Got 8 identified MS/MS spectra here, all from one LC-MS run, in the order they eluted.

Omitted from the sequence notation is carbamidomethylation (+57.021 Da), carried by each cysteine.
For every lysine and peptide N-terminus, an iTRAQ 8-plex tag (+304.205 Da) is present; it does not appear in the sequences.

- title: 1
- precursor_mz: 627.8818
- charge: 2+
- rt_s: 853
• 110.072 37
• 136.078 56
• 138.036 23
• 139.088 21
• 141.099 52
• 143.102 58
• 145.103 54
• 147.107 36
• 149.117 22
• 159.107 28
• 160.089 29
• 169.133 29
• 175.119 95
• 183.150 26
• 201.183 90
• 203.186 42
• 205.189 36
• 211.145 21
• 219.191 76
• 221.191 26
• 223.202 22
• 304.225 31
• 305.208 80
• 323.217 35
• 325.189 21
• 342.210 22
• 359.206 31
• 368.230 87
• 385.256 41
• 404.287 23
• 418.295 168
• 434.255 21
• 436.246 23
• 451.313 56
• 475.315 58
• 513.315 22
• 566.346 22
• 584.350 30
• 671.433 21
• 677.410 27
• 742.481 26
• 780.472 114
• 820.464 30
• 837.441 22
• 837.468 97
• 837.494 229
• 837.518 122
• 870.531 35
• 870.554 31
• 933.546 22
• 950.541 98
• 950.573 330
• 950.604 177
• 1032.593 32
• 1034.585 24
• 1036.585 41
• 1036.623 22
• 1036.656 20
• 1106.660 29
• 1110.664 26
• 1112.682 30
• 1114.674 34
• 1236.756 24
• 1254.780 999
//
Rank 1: LGPVAQPIR
Match probability: 99%
Matched intensity: 54%
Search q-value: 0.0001
Fragment annotation: y1+ 175.119, int(GPVA) 325.189, y6++ 342.210, y3-NH3+ 368.230, y3+ 385.256, b1+ 418.295, b2+ 475.315, y4+ 513.315, y5+ 584.350, b4+ 671.433, b5+ 742.481, y7+ 780.472, y8-NH3+ 820.464, y8+ 837.494, b6+ 870.531, b7-NH3+ 950.573, precursor+ 1254.780

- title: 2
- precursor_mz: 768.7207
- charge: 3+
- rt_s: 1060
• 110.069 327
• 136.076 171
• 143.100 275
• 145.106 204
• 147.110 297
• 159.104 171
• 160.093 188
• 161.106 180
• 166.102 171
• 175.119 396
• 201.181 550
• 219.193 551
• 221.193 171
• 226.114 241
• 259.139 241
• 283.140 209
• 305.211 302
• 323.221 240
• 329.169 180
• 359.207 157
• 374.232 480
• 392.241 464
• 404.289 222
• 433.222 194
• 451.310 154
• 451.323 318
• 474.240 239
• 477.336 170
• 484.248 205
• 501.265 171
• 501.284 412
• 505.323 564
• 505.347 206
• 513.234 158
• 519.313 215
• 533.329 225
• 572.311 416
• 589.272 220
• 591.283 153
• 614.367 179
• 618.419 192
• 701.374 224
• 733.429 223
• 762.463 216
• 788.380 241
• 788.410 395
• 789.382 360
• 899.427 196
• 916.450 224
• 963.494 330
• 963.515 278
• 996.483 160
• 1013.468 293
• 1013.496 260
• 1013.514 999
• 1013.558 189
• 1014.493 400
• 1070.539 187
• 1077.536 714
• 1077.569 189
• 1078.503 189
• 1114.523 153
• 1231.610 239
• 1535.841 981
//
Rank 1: SIIDDDNITPQSEAPGATR
Match probability: 99%
Matched intensity: 31%
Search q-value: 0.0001
Fragment annotation: y1+ 175.119, y2-NH3+ 259.139, cleaved tag 305.211, b1+ 392.241, a2+ 477.336, y5-NH3+ 484.248, y5+ 501.284, b2+ 505.323, y6+ 572.311, b3+ 618.419, b4+ 733.429, y8+ 788.380, y9-NH3+ 899.427, y9+ 916.450, b6+ 963.494, y10-NH3+ 996.483, y10+ 1013.496, b7+ 1077.536

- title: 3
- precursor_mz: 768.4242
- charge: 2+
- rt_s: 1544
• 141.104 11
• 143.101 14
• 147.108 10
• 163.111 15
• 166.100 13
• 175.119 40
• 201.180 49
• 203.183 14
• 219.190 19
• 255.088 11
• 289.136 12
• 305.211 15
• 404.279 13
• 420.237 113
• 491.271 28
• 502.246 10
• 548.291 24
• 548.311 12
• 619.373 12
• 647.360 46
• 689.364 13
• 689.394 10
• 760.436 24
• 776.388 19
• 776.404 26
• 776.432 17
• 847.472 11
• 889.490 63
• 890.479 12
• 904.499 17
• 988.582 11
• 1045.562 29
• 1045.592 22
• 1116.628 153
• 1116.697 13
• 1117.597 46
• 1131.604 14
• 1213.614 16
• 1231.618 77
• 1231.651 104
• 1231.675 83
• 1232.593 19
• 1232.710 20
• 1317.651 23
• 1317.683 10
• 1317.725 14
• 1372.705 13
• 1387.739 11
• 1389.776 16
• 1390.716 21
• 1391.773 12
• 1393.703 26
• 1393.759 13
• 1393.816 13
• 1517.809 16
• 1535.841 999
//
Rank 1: DAGVISGLNVMR
Match probability: 99%
Matched intensity: 66%
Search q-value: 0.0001
Fragment annotation: y1+ 175.119, y2-NH3+ 289.136, cleaved tag 305.211, b1+ 420.237, b2+ 491.271, y4-NH3+ 502.246, b3+ 548.291, b4+ 647.360, y6+ 689.364, b5+ 760.436, y7+ 776.404, b6+ 847.472, y8+ 889.490, b7+ 904.499, y10+ 1045.592, y11+ 1116.628, b9+ 1131.604, precursor+ 1535.841

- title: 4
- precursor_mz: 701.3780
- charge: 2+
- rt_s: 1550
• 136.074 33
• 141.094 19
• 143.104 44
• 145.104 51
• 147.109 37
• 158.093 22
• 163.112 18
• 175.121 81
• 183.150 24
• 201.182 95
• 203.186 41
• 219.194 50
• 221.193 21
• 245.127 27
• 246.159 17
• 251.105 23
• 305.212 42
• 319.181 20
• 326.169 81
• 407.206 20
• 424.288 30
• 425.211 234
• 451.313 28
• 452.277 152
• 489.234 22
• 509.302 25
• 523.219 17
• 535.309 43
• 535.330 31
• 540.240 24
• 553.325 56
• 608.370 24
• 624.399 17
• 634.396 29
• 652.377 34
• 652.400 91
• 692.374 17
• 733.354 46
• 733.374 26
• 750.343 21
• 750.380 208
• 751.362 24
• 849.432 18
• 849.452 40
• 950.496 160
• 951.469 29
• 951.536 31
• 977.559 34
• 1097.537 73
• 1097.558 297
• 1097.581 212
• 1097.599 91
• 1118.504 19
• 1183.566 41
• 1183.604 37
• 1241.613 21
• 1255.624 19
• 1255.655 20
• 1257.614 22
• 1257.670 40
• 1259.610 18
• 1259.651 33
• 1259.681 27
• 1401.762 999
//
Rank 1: FTVPLDYSR
Match probability: 99%
Matched intensity: 59%
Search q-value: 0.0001
Taxon: Arachis hypogaea
Fragment annotation: Y immonium 136.074, y1-NH3+ 158.093, y1+ 175.121, y2-NH3+ 245.127, cleaved tag 305.212, int(PLD) 326.169, y3-H2O+ 407.206, a1+ 424.288, y3+ 425.211, b1+ 452.277, int(PLDY) 489.234, y4-NH3+ 523.219, b2-H2O+ 535.309, y4+ 540.240, b2+ 553.325, a3+ 624.399, b3-H2O+ 634.396, b3+ 652.400, precursor-H2O++ 692.374, y6-NH3+ 733.354, y6+ 750.380, y7+ 849.452, y8+ 950.496, b6+ 977.559, precursor+ 1401.762

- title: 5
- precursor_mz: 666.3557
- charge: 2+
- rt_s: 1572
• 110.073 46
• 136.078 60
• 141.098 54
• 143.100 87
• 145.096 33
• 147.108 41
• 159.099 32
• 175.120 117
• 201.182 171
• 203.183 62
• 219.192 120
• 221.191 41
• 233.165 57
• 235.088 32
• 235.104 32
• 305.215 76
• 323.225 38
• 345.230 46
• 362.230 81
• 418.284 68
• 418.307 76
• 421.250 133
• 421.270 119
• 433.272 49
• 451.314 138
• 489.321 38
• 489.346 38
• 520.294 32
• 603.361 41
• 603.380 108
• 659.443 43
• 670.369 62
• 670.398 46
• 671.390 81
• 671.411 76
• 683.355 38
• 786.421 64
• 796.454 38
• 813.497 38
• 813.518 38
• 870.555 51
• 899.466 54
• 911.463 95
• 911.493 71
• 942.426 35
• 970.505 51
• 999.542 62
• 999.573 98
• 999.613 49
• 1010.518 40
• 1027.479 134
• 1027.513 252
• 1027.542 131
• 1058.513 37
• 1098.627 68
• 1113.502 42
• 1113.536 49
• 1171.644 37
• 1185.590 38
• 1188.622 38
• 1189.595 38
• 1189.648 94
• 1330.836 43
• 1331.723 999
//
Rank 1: GASYLDFVR
Match probability: 90%
Matched intensity: 34%
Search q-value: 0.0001
Fragment annotation: Y immonium 136.078, y1+ 175.120, b1+ 362.230, y3+ 421.250, b2+ 433.272, b3+ 520.294, b4+ 683.355, b5+ 796.454, y7+ 899.466, b6+ 911.463, y8+ 970.505, precursor+ 1331.723

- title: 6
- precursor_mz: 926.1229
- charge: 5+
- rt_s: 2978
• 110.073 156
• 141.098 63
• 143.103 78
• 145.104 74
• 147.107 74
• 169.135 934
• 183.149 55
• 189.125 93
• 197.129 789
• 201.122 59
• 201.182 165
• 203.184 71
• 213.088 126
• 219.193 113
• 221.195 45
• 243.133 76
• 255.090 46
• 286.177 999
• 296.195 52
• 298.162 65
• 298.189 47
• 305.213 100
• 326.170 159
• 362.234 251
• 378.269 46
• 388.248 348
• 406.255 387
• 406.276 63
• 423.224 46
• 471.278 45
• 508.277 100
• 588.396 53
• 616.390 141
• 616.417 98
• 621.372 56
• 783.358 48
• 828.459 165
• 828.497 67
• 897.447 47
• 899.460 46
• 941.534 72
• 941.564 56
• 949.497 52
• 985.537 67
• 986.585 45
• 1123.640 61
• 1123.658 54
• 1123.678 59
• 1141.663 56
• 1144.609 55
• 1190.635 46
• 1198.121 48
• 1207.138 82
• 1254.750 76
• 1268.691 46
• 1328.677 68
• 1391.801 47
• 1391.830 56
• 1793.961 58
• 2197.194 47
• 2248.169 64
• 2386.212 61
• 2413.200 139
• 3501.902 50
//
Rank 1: TPLPDIVTIHPPKEEEDYIRPPAAVLSSEIEVPVPVA
Match probability: 90%
Matched intensity: 34%
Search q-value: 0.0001
Taxon: Arachis hypogaea
Fragment annotation: H immonium 110.073, y2+ 189.125, y3+ 286.177, int(VPV) 296.195, cleaved tag 305.213, int(LPD) 326.170, a1+ 378.269, b1+ 406.255, int(PLPD) 423.224, a3+ 588.396, b3+ 616.390, b6+ 941.564, b8-H2O+ 1123.658, b8+ 1141.663, b9+ 1254.750, b29+++ 1268.691, y14-H2O+ 1391.801, b10+ 1391.830, y30++ 1793.961

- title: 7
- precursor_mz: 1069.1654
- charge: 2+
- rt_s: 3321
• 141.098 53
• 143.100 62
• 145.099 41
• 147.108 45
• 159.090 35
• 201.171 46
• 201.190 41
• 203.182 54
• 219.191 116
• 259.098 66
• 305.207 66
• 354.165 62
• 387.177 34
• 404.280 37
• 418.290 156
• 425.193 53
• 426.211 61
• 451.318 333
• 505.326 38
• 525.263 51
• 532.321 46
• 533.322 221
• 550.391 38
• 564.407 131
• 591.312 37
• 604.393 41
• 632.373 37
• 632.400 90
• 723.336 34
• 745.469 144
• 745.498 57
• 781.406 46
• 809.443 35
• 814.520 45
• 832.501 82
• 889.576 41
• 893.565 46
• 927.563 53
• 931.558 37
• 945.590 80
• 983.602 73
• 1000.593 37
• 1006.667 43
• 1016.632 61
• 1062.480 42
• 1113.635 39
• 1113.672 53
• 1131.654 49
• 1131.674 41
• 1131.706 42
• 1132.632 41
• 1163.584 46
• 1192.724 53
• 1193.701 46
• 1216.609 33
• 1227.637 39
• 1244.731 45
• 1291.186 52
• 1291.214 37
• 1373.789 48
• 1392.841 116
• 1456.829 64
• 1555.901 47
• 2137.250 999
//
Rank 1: LDVISIADLETVIK
Match probability: 99%
Matched intensity: 38%
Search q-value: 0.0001
Fragment annotation: b1+ 418.290, y1+ 451.318, a2+ 505.326, b2+ 533.322, y2+ 564.407, a3+ 604.393, b3+ 632.400, b4+ 745.469, b5+ 832.501, y5+ 893.565, b6+ 945.590, b7+ 1016.632, b8-H2O+ 1113.635, b8+ 1131.654, y8+ 1192.724, b9+ 1244.731, b10+ 1373.789, y10+ 1392.841, b11-H2O+ 1456.829, b12-H2O+ 1555.901

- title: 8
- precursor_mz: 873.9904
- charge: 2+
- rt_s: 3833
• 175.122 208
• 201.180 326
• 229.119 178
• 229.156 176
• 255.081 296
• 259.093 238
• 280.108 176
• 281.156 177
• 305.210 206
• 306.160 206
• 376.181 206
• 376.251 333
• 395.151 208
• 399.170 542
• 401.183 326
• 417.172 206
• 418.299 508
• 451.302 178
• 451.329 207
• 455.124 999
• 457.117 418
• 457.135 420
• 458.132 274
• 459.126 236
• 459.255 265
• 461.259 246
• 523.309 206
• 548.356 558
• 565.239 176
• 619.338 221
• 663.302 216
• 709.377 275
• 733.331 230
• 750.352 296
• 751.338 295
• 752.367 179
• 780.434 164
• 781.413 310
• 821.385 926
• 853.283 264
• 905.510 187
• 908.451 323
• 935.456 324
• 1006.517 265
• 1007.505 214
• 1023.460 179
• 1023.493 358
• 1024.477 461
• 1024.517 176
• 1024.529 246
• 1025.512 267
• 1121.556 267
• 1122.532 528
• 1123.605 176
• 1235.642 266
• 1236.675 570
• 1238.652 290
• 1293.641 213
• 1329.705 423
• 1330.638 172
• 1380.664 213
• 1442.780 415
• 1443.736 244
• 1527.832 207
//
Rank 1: IFNYIEDFLIR
Match probability: 90%
Matched intensity: 12%
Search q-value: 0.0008
Fragment annotation: y1+ 175.122, b1+ 418.299, y4+ 548.356, y7+ 905.510, y10+ 1329.705, b9-NH3+ 1442.780

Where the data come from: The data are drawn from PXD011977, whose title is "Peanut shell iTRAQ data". Sampled organism(s): Arachis hypogaea. The sample: run type: fraction series; material: shell; extract: high-pH reversed-phase peptide fraction; itraq channels: mixed treatment conditions. The enzyme used for digestion was trypsin. For these measurements the instrument was TripleTOF 5600.